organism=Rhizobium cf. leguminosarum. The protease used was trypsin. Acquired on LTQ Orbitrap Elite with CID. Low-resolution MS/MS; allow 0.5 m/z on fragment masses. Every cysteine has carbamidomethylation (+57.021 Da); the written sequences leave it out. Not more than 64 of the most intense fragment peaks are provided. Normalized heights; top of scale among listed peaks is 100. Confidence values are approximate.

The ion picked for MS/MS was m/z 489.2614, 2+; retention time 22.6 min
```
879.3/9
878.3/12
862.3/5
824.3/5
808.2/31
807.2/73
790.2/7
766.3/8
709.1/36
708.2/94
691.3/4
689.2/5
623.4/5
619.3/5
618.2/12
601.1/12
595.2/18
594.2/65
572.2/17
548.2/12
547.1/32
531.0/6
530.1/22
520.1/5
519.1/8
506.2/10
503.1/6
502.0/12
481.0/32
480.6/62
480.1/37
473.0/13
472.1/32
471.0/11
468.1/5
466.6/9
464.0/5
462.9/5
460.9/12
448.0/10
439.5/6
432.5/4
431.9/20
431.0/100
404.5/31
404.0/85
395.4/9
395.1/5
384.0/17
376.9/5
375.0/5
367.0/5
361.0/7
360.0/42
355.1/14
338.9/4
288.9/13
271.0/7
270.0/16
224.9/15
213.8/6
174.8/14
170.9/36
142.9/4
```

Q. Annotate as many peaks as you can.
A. a2 at 142.9; b2 at 170.9; b3 at 270.0; y2 at 288.9; y3 at 360.0; y3+i at 361.0; b4-17 at 367.0; b4 at 384.0; y7(2+) at 404.0; y4 at 431.0; y4+i at 431.9; y8(2+) at 439.5; parent-18(2+) at 480.1; a5 at 519.1; b5-17 at 530.1; b5-17+i at 531.0; b5 at 547.1; b5+i at 548.2; y5 at 594.2; y5+i at 595.2; b6-17 at 601.1; b6 at 618.2; b6+i at 619.3; b7 at 689.2; y6 at 708.2; y6+i at 709.1; y7-17 at 790.2; y7 at 807.2; y7+i at 808.2; y8 at 878.3

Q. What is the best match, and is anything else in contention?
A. VAVNYAANR
Probability: 99%
Also possible: nothing close

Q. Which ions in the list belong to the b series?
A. b2, b3, b4, b5, b6 and b7.

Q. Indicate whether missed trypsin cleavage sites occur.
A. It has none.

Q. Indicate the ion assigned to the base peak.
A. The peak at m/z 431.0 is the ion y4, which here means the last 4 residues (AANR), charge 1+.